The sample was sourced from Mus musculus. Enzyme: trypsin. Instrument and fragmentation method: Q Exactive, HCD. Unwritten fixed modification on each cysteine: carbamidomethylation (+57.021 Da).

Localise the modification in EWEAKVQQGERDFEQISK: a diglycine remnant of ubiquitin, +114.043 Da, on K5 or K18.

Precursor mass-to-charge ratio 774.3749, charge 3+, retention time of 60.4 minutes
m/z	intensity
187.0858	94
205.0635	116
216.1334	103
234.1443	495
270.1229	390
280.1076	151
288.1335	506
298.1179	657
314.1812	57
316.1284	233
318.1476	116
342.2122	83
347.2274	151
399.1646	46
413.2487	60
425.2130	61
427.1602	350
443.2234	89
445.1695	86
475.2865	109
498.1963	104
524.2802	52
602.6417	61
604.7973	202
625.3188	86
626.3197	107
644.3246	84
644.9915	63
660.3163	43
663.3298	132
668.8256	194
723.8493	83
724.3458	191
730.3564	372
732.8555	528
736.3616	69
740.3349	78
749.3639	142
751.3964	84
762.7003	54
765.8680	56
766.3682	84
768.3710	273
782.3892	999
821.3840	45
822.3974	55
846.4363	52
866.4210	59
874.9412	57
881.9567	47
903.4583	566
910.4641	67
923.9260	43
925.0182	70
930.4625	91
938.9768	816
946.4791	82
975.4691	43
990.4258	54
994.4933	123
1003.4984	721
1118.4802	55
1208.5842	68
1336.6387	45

The position is K5, as in EWEAK(gg)VQQGERDFEQISK. Supporting ion data: y2 at 234.1443, y12²⁺ at 732.8555 and y13²⁺ at 782.3892. Fit: K5, not K18.

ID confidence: near certain
Annotated peaks:
216.1334 → y2-H2O
234.1443 → y2
288.1335 → a2
298.1179 → b2-H2O
314.1812 → internal AK(gg)
316.1284 → b2
342.2122 → internal K(gg)V
347.2274 → y3
413.2487 → internal AK(gg)V
425.2130 → internal EAK(gg)-H2O
427.1602 → b3-H2O
443.2234 → internal EAK(gg)
445.1695 → b3
475.2865 → y4
498.1963 → b4-H2O
604.7973 → y10²⁺
626.3197 → y15³⁺
660.3163 → y11-NH3²⁺
668.8256 → y11²⁺
723.8493 → y12-H2O²⁺
724.3458 → y12-NH3²⁺
732.8555 → y12²⁺
740.3349 → b5-H2O
751.3964 → y6
768.3710 → parent-H2O³⁺
782.3892 → y13²⁺
866.4210 → y7
903.4583 → y14²⁺
923.9260 → b14²⁺
930.4625 → y15-NH3²⁺
938.9768 → y15²⁺
994.4933 → y16-H2O²⁺
1003.4984 → y16²⁺
1208.5842 → y10
1336.6387 → y11